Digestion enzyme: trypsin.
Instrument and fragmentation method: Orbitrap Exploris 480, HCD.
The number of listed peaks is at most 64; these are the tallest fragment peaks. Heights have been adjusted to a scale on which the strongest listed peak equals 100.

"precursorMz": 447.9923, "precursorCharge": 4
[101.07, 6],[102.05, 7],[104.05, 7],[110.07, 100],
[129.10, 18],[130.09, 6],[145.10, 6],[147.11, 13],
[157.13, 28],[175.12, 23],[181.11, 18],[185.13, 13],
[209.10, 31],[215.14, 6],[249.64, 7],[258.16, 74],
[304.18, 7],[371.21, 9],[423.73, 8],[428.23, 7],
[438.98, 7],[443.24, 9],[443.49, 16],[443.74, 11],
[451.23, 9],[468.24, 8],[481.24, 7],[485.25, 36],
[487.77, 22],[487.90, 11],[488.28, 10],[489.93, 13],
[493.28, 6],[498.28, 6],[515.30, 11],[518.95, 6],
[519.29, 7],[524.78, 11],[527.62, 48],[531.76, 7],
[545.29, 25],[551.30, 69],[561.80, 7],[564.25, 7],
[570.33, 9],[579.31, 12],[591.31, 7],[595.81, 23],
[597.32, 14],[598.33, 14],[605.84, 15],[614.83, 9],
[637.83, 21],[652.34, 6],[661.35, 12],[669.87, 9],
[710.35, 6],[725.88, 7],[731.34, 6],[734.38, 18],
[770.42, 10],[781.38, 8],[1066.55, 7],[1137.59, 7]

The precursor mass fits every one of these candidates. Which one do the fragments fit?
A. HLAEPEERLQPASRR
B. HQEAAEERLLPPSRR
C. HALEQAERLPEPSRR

C = HALEQAERLPEPSRR.

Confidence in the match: 0.99
Annotation:
- 101.07: immonium Q
- 102.05: immonium E
- 110.07: immonium H
- 157.13: int AL-CO
- 175.12: y1
- 181.11: a2
- 185.13: int AL
- 209.10: b2
- 249.64: y4-NH3^2
- 258.16: y4^2
- 304.18: b3-H2O
- 371.21: y6^2
- 443.49: prec-H2O^4
- 443.74: prec-NH3^4
- 451.23: b4
- 468.24: b8^2
- 485.25: int QAER
- 489.93: y12^3
- 498.28: y4-NH3
- 515.30: y4
- 524.78: b9^2
- 527.62: y13^3
- 551.30: y14^3
- 561.80: y9-NH3^2
- 597.32: y10-NH3^2
- 605.84: y10^2
- 637.83: b11^2
- 661.35: y11-NH3^2
- 669.87: y11^2
- 734.38: y12^2